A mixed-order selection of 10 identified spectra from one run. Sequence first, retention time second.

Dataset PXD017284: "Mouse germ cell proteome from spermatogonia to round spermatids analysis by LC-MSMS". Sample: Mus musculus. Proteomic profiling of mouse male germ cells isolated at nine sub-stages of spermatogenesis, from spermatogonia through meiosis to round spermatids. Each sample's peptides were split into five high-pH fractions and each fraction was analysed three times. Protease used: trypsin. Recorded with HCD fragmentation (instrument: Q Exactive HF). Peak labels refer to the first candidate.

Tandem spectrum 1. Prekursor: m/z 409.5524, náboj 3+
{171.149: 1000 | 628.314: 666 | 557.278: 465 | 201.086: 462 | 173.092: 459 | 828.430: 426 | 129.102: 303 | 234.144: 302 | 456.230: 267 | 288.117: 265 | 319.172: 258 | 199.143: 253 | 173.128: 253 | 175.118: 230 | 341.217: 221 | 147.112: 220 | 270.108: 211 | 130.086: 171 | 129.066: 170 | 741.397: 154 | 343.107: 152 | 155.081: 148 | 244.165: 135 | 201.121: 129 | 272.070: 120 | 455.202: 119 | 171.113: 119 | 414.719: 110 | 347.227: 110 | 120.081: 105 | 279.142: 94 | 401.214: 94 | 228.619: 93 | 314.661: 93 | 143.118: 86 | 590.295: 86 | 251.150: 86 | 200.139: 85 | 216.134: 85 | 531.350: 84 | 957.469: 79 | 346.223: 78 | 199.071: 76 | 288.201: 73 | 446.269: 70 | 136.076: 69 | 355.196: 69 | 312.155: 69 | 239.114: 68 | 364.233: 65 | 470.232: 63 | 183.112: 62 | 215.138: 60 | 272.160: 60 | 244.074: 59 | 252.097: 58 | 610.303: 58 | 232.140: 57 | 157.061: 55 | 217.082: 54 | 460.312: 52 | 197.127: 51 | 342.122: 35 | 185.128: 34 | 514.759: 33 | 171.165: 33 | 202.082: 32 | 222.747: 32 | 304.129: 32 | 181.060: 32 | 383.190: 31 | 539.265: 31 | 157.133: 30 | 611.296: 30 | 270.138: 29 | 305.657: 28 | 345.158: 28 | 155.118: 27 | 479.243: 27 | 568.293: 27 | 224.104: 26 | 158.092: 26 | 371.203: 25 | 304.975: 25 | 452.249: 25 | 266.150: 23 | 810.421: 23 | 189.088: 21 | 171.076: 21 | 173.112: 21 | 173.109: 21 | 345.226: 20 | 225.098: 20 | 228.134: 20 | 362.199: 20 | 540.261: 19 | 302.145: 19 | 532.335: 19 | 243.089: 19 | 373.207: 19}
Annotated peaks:
y1: 175.118
y2: 232.140
y3: 319.172
y4: 456.230
y4²⁺: 228.619
y5: 557.278
y5²⁺: 279.142
y6: 628.314
y6²⁺: 314.661
y7: 741.397
y7²⁺: 371.203
y8: 828.430
y8²⁺: 414.719
y9: 957.469
y9²⁺: 479.243
y10²⁺: 514.759
b2: 199.143
y1-NH3: 158.092
y3-NH3: 302.145
y5-H2O: 539.265
y5-H2O²⁺: 270.138
y6-H2O: 610.303
y6-H2O²⁺: 305.657
y7-H2O²⁺: 362.199
y8-H2O: 810.421
y9-H2O²⁺: 470.232
a2: 171.149
internal VA-CO: 143.118
internal AT-H2O: 155.081
internal LA-CO: 157.133
internal VA: 171.113
internal AT: 173.092
internal SL-CO: 173.128
internal SL-H2O: 183.112
internal LA: 185.128
internal ES-CO: 189.088
internal ES-H2O: 199.071
internal AE: 201.086
internal SL: 201.121
internal ES: 217.082
internal HS: 225.098
internal TH: 239.114
internal AES-H2O: 270.108
internal SLA: 272.160
internal AES: 288.117
internal SLAT: 373.207
Ranking:
1. VVAESLATHSGR: confident, 99%
Recorded at 22.0 min

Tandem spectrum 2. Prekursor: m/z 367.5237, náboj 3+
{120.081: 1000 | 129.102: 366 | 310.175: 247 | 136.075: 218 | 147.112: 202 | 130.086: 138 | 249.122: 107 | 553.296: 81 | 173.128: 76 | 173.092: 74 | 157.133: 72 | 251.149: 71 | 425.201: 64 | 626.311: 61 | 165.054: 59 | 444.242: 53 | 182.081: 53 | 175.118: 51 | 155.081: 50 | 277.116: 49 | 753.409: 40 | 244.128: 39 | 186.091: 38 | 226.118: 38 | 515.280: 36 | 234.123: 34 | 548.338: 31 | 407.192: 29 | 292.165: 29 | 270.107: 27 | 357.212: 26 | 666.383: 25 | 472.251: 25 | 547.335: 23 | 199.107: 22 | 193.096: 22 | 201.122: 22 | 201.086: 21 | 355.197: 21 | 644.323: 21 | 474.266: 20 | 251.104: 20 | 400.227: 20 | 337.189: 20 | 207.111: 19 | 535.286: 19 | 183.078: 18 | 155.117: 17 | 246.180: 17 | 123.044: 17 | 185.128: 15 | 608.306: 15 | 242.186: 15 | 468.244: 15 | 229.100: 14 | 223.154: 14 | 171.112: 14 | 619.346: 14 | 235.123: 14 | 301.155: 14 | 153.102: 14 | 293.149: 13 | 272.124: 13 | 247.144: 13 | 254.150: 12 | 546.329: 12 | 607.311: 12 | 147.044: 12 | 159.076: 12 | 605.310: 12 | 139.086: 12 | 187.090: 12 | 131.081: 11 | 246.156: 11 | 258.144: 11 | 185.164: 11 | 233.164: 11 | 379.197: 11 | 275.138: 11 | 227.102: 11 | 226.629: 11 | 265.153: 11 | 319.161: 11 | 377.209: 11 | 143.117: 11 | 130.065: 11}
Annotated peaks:
y1: 147.112
y2: 310.175
y3: 425.201
y4: 553.296
y5: 666.383
y6: 753.409
y6²⁺: 377.209
b2: 277.116
y1-H2O: 129.102
y1-NH3: 130.086
y2-H2O: 292.165
y2-NH3: 293.149
y3-H2O: 407.192
y4-H2O: 535.286
y8-H2O²⁺: 468.244
a2: 249.122
internal AS-CO: 131.081
internal AS: 159.076
internal EA-CO: 173.092
internal SI-CO: 173.128
internal EA: 201.086
internal SI: 201.122
internal IK: 242.186
internal KD: 244.128
internal IKD: 357.212
internal SIKD: 444.242
imm. F: 120.081
imm. Y: 136.075
Ranking:
1. FEASIKDYK: confident, 99%
Recorded at 31.4 min

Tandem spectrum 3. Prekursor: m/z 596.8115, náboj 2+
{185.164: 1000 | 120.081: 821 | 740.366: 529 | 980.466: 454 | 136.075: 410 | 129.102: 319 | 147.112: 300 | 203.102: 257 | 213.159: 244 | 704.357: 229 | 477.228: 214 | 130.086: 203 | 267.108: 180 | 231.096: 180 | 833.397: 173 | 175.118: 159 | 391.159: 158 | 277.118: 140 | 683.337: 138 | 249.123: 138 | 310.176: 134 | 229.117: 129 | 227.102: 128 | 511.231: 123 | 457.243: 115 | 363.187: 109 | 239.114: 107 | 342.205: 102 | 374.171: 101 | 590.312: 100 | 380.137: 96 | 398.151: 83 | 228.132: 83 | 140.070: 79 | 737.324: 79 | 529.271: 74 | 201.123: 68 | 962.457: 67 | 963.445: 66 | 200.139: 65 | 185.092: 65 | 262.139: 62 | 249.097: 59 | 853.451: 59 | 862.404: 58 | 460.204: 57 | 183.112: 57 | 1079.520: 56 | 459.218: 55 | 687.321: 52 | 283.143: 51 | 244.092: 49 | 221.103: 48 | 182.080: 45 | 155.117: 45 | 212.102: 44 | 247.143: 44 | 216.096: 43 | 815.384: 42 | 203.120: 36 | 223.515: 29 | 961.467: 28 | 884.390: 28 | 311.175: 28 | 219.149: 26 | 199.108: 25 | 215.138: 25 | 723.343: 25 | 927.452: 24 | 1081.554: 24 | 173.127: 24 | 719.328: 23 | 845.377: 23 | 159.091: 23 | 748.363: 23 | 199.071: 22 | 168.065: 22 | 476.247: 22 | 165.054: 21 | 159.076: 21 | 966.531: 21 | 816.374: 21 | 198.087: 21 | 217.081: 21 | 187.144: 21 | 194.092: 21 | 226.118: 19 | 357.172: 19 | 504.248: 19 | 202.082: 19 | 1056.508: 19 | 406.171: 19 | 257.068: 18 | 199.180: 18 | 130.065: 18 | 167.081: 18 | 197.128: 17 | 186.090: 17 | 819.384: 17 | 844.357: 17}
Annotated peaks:
y1: 147.112
y2: 262.139
y3: 363.187
y4: 477.228
y5: 590.312
y6: 704.357
y7: 833.397
y8: 980.466
b2: 213.159
y1-H2O: 129.102
y1-NH3: 130.086
y4-H2O: 459.218
y4-NH3: 460.204
y7-H2O: 815.384
y7-NH3: 816.374
y8-H2O: 962.457
y8-NH3: 963.445
a2: 185.164
internal NT-H2O: 198.087
internal TD-H2O: 199.071
internal NL-CO: 200.139
internal NT: 216.096
internal TD: 217.081
internal VF-CO: 219.149
internal NL: 228.132
internal EN: 244.092
internal VF: 247.143
internal FE-CO: 249.123
internal FE: 277.118
internal FEN: 391.159
imm. F: 120.081
Ranking:
1. LVFENLNTDK: confident, 99%
Recorded at 51.0 min

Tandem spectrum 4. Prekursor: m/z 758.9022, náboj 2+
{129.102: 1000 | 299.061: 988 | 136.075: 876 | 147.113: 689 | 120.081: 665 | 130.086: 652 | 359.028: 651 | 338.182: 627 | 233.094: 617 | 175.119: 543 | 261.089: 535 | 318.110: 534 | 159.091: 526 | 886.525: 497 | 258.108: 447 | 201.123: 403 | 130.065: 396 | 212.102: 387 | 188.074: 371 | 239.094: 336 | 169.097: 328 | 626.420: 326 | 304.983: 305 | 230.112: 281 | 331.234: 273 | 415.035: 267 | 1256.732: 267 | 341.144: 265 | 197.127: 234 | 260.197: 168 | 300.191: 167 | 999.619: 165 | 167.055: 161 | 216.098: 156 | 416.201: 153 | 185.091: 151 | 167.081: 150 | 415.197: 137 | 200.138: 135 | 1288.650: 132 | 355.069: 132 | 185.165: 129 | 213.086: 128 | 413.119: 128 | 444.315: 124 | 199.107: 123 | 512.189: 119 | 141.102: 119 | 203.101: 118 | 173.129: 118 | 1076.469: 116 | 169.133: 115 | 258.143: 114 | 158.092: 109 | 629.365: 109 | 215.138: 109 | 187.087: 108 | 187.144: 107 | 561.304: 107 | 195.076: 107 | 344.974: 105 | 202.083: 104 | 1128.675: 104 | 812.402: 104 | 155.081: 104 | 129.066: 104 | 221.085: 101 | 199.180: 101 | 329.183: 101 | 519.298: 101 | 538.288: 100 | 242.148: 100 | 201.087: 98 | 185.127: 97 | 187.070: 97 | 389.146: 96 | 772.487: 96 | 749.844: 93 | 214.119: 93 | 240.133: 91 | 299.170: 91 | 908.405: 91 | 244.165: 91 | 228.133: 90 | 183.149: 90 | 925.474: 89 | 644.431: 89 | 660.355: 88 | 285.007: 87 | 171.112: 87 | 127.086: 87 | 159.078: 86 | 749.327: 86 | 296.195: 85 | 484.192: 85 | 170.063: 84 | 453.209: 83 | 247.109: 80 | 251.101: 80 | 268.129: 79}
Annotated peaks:
y1: 147.113
y2: 260.197
y3: 331.234
y4: 444.315
y6: 644.431
y7: 772.487
y8: 886.525
y9: 999.619
y10: 1128.675
y12: 1256.732
b2: 261.089
b3: 318.110
b4: 389.146
y1-H2O: 129.102
y1-NH3: 130.086
y6-H2O: 626.420
a2: 233.094
internal EGA: 258.108
internal QSL: 329.183
Ranking:
1. MEGAEINQSLLALK: confident, 99%
Recorded at 68.0 min

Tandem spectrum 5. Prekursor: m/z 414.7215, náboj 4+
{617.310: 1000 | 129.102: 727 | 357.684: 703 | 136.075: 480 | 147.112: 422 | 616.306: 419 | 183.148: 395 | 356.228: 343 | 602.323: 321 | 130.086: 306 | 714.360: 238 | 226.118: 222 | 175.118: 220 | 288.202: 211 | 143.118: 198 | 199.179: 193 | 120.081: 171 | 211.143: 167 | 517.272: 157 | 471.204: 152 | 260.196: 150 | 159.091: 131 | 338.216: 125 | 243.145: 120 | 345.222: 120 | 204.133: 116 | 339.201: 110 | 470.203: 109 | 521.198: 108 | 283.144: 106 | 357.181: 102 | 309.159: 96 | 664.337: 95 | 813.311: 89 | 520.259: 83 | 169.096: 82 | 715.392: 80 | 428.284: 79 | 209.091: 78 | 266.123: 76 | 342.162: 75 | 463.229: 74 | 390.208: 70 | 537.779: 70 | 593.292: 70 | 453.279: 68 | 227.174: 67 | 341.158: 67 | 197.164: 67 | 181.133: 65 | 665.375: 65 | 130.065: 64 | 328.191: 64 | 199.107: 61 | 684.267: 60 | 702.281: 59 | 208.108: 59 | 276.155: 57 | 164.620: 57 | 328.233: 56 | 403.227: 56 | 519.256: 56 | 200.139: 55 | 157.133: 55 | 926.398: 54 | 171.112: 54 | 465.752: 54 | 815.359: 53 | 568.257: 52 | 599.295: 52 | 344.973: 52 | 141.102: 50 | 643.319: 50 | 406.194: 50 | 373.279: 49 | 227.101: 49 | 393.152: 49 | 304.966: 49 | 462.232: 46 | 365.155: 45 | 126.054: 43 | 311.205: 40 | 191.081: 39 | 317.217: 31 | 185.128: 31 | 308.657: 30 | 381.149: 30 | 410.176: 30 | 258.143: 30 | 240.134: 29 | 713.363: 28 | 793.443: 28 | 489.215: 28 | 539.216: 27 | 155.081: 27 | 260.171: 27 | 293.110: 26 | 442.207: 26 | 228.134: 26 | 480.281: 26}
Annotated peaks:
y1: 147.112
y2: 260.196
y3: 373.279
y6: 793.443
y7²⁺: 465.752
y9²⁺: 537.779
b2: 243.145
b3: 356.228
b4: 453.279
y1-H2O: 129.102
y1-NH3: 130.086
y10-H2O²⁺: 593.292
b2-NH3: 226.118
b3-H2O: 338.216
b3-NH3: 339.201
a3: 328.233
internal YEL: 406.194
internal GSHQ: 410.176
imm. Y: 136.075
Ranking:
1. KNIPEGSHQYELLK: confident, 99%
Recorded at 32.1 min

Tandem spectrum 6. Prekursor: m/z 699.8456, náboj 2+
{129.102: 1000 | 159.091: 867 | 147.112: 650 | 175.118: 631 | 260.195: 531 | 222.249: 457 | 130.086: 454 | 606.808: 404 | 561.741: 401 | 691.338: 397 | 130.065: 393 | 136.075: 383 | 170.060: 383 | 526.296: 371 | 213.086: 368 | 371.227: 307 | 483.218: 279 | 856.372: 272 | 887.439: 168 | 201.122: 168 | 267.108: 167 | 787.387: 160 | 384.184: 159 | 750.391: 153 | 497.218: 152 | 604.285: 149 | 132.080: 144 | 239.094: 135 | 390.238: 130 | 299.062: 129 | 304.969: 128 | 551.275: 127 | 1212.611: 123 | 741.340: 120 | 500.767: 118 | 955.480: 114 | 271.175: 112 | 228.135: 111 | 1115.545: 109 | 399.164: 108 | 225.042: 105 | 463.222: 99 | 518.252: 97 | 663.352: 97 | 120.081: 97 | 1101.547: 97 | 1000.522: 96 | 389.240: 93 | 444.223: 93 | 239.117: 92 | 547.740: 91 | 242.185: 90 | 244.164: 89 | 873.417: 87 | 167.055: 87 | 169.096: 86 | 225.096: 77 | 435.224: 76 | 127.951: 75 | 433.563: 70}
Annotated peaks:
y1: 147.112
y2: 260.195
y3: 389.240
y4: 526.296
y5: 663.352
y6: 750.391
y7: 887.439
y7²⁺: 444.223
y8: 1000.522
y8²⁺: 500.767
y9: 1115.545
y10: 1212.611
y10²⁺: 606.808
b3: 399.164
b7: 873.417
y1-H2O: 129.102
y1-NH3: 130.086
y2-H2O: 242.185
y3-H2O: 371.227
y7-H2O²⁺: 435.224
precursor-NH3²⁺: 691.338
imm. W: 159.091
Ranking:
1. WPDLHSHHELK: confident, 99%
Recorded at 32.4 min

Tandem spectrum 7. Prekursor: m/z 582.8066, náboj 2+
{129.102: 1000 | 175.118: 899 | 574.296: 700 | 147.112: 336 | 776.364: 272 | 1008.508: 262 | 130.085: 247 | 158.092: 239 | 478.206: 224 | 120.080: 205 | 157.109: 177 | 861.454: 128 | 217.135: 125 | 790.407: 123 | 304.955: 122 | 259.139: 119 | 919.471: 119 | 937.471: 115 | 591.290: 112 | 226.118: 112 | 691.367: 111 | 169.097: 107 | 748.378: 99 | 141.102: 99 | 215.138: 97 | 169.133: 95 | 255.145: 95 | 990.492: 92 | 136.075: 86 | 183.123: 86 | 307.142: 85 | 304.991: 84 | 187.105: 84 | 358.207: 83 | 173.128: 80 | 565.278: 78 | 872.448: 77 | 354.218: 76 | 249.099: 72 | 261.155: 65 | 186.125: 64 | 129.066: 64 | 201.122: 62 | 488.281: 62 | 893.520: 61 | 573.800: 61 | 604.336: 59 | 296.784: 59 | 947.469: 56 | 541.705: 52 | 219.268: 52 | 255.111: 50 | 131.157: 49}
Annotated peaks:
y1: 175.118
y7: 790.407
y8: 937.471
y9: 1008.508
b5: 591.290
b7: 776.364
b9: 990.492
y1-H2O: 157.109
y1-NH3: 158.092
y2-NH3: 259.139
y8-H2O: 919.471
precursor-H2O²⁺: 573.800
precursor-NH3²⁺: 574.296
internal IT: 215.138
imm. F: 120.080
Ranking:
1. RAFSEGQITR: confident, 99%
Recorded at 23.7 min

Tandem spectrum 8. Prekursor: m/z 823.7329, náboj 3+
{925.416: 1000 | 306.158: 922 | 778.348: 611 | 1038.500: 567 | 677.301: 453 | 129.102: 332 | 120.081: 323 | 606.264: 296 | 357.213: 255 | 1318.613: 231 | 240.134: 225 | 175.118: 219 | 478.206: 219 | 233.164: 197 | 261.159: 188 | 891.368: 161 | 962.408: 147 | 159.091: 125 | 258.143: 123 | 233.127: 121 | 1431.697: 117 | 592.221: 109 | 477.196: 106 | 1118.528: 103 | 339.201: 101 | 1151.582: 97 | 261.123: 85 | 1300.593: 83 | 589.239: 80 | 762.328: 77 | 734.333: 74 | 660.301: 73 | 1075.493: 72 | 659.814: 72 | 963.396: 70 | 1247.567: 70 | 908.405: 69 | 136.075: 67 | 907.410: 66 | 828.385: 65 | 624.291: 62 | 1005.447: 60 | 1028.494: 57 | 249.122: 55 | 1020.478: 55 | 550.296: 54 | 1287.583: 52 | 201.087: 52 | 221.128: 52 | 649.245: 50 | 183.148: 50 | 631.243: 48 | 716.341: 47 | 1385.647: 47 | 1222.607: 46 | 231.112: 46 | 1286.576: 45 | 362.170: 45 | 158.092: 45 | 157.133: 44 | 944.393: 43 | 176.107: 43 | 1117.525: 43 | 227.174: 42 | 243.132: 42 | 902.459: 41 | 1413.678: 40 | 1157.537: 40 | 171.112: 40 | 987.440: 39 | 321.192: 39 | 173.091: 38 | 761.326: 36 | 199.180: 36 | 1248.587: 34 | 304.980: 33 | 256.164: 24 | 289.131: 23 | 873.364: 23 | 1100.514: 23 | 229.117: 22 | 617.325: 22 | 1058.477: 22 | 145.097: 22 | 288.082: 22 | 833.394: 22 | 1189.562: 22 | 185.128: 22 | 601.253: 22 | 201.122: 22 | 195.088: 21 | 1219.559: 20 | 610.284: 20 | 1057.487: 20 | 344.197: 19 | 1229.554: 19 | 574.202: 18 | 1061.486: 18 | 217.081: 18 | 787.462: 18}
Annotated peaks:
y1: 175.118
y2: 306.158
y4: 478.206
y5: 606.264
y6: 677.301
y7: 778.348
y8: 925.416
y9: 1038.500
y10: 1151.582
b2: 258.143
b3: 357.213
b5: 617.325
b7: 833.394
b9: 1005.447
b10: 1118.528
b11: 1247.567
b11²⁺: 624.291
b12: 1318.613
b12²⁺: 659.814
b13: 1431.697
y1-NH3: 158.092
y2-NH3: 289.131
y5-NH3: 589.239
y7-NH3: 761.326
y8-H2O: 907.410
b2-H2O: 240.134
b3-H2O: 339.201
b9-H2O: 987.440
b10-H2O: 1100.514
b11-H2O: 1229.554
b12-H2O: 1300.593
b13-H2O: 1413.678
internal TA-CO: 145.097
internal AI-CO: 157.133
internal GL: 171.112
internal TA: 173.091
internal AI: 185.128
internal II-CO: 199.180
internal EA: 201.087
internal TD: 217.081
internal FT-CO: 221.128
internal II: 227.174
internal FT-H2O: 231.112
internal PY-CO: 233.127
internal IF-CO: 233.164
internal LE: 243.132
internal FT: 249.122
internal PY: 261.123
internal IF: 261.159
internal DDG: 288.082
internal PYT: 362.170
internal PYTD: 477.196
internal PYTDD: 592.221
internal PYTDDG: 649.245
imm. F: 120.081
imm. Y: 136.075
y8-H2O 13C: 908.405
Ranking:
1. EKVPYTDDGLEAIIFTAQGDMR: confident, 99%
Recorded at 81.1 min

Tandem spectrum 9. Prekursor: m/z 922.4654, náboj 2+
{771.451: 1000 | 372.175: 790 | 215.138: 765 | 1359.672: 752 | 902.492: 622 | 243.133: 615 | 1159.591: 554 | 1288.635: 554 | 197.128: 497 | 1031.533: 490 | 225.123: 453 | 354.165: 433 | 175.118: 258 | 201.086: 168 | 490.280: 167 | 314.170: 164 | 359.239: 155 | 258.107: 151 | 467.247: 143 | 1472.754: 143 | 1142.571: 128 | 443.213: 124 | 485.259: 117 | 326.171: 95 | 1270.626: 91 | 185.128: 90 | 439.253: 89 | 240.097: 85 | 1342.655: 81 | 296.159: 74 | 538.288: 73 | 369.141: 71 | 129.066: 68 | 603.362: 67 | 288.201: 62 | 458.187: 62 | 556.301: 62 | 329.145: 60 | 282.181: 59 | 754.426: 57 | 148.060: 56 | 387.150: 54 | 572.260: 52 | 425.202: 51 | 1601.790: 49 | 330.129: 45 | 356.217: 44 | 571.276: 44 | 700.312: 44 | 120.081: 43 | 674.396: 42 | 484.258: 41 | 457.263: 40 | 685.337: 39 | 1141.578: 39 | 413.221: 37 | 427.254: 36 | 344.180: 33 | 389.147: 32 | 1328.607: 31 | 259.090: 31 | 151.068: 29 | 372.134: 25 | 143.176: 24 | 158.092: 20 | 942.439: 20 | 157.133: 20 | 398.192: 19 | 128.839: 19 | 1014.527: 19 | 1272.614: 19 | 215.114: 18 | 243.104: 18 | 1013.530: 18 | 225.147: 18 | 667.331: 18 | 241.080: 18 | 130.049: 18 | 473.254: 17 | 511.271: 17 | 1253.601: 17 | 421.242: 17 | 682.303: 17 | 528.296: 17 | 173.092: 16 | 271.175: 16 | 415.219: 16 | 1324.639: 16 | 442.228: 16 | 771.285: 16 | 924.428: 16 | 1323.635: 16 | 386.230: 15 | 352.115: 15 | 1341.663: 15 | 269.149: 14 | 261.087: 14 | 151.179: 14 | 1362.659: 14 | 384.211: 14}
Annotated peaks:
y1: 175.118
y2: 288.201
y3: 359.239
y4: 490.280
y5: 603.362
y6: 674.396
y7: 771.451
y8: 902.492
y9: 1031.533
y10: 1159.591
y11: 1288.635
y12: 1359.672
y13: 1472.754
y14: 1601.790
b2: 243.133
b3: 372.175
b4: 485.259
b5: 556.301
b6: 685.337
b8: 942.439
y1-NH3: 158.092
y2-NH3: 271.175
y4-NH3: 473.254
y7-NH3: 754.426
y9-H2O: 1013.530
y10-H2O: 1141.578
y10-NH3: 1142.571
y11-H2O: 1270.626
y12-H2O: 1341.663
y12-NH3: 1342.655
b2-H2O: 225.123
b3-H2O: 354.165
b4-H2O: 467.247
b5-H2O: 538.288
b6-H2O: 667.331
b8-H2O: 924.428
a2: 215.138
a3: 344.180
a4: 457.263
internal IA-CO: 157.133
internal AE-CO: 173.092
internal IA: 185.128
internal AE: 201.086
internal EQ-H2O: 240.097
internal EQ: 258.107
internal EM: 261.087
internal PAL: 282.181
internal EIA-H2O: 296.159
internal EIA: 314.170
internal AEQ: 329.145
internal IEI: 356.217
internal EQE-H2O: 369.141
internal EQE: 387.150
internal QEM: 389.147
internal MPAL: 413.221
internal IEIA: 427.254
internal IAEQ: 442.228
internal EIAE: 443.213
internal AEQE: 458.187
internal PALMA: 484.258
y9-H2O 13C: 1014.527
Ranking:
1. EIEIAEQEMPALMALR: confident, 99%
Recorded at 80.3 min

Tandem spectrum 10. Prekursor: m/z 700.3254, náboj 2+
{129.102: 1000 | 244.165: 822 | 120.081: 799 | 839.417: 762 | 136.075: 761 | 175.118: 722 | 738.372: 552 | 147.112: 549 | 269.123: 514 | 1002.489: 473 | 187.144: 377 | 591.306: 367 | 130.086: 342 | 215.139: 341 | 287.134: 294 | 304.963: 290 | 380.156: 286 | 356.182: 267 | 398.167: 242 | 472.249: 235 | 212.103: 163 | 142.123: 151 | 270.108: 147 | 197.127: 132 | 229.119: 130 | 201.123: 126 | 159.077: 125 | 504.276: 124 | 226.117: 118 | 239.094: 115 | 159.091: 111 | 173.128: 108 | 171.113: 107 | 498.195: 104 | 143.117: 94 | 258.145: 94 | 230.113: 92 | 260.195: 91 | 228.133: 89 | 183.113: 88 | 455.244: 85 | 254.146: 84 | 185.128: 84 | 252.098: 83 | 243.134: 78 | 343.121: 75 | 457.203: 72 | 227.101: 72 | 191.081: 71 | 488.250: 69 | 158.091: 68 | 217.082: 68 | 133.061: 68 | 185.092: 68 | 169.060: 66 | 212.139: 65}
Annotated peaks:
y1: 175.118
y4: 504.276
y5: 591.306
y6: 738.372
y7: 839.417
y8: 1002.489
b2: 169.060
b3: 270.108
b4: 398.167
y1-NH3: 158.091
y2-NH3: 287.134
b3-H2O: 252.098
b4-H2O: 380.156
internal GT: 159.077
internal SI-CO: 173.128
internal SI-H2O: 183.113
internal SI: 201.123
internal TQ-H2O: 212.103
internal IE-CO: 215.139
internal TQ: 230.113
internal IE: 243.134
imm. F: 120.081
imm. Y: 136.075
Ranking:
1. (pyro)-QGTQYTFSSIER: confident, 99%
Recorded at 58.5 min